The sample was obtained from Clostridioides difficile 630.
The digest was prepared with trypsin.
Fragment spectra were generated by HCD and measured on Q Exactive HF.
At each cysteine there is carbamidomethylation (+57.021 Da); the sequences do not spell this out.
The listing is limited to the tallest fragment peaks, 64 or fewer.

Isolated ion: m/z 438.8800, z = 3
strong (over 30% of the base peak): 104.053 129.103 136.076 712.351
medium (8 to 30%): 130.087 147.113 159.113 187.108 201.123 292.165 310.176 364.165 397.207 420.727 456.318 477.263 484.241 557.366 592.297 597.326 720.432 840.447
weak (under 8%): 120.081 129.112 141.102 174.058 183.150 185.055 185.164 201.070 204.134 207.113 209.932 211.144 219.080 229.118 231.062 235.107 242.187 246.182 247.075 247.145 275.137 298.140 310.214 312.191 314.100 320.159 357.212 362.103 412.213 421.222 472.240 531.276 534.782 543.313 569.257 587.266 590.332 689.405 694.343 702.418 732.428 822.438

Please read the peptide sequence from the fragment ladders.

The precursor has m/z 438.8800 and charge 3+, which gives a neutral mass of 1313.618 Da.

y-ion ladder, read starting at the C-terminus, from H2O plus a proton (19.018):
y1 147.113: +128.095 = K
y2 310.176: +163.063 = Y
y3 397.207: +87.031 = S
y4 484.241: +87.034 = S
y5 597.326: +113.085 = L/I
y6 712.351: +115.025 = D
y7 840.447: +128.096 = K
Final y -> MH+: 474.18 = an open gap

Start at 1.007 (a proton) and follow the b series from the N-terminus:
b2 247.075: +246.068 = a mass that would fit D + M
b3 362.103: +115.028 = D

b 362.103 plus y 840.447 differs from the neutral mass plus two protons by 113.08 = L/I

Partial sequence: <246.068>DLKDLSSYK. L = Leu or Ile.

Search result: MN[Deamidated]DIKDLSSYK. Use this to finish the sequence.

MN[Deamidated] weighs 246.067, for the gap of 246.068.
Peptide mass: 1313.617 Da (calculated).

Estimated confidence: very strong
Fragment ions: 147.113 = y1 +K; 310.176 = y2 +Y; 397.207 = y3 +S; 484.241 = y4 +S; 597.326 = y5 +L; 712.351 = y6 +D; 840.447 = y7 +K; 420.727 = y7(2+); 534.782 = y9(2+) +DI; 592.297 = y10(2+) +N[Deamidated]; 247.075 = b2 +MN[Deamidated]; 362.103 = b3 +D; 129.103 = y1-H2O; 130.087 = y1-NH3; 292.165 = y2-H2O; 694.343 = y6-H2O; 822.438 = y7-H2O; 412.213 = y7-NH3(2+); 219.080 = a2; 201.123 = internal LS; 229.118 = internal DI; 231.062 = internal N[Deamidated]D; 242.187 = internal IK; 357.212 = internal DIK; 472.240 = internal N[Deamidated]DIK; 104.053 = M immonium; 136.076 = Y immonium